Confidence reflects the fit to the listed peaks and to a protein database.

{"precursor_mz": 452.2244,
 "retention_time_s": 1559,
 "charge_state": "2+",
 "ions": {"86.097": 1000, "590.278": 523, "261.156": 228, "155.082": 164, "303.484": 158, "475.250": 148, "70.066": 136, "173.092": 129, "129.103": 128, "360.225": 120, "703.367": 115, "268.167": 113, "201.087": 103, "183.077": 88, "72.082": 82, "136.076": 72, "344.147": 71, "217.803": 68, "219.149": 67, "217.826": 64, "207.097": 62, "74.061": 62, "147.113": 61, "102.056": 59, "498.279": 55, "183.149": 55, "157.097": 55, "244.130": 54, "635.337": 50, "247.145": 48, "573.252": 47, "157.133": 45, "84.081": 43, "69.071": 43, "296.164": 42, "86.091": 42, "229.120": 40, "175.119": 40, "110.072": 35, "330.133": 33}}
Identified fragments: y1 +K 147.113, y2 +N 261.156, y3 +V 360.225, y4 +D 475.250, y5 +D 590.278, y6 +I 703.367, b2 +EA 201.087, y1-H2O 129.103, y2-NH3 244.130, y5-NH3 573.252, b2-H2O 183.077, b3-H2O 296.164, a1 102.056, a2 173.092, internal ID 229.120, internal DDV 330.133, internal IDD 344.147, Imm-V 72.082, Imm-K-NH3 84.081, Imm-L/I 86.097
Plausible peptides:
  EAIDDVNK, 0.99
Modifications: none; Elemental formula: C37H62N10O16; Monoisotopic mass: 902.4345 Da; Error: -0.3 ppm; Matched intensity: 68%; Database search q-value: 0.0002; Protein: LD07162p (vig, Q9V426); Protein positions: 251-258; Taxon: Drosophila melanogaster; Neutral mass: 902.434 Da

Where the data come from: Sample source (organism): Drosophila melanogaster. Sample details: material: cultured cells; medium: Schneider's Drosophila medium; time: 48 h. enzyme=trypsin. Instrument: Q Exactive HF, HCD.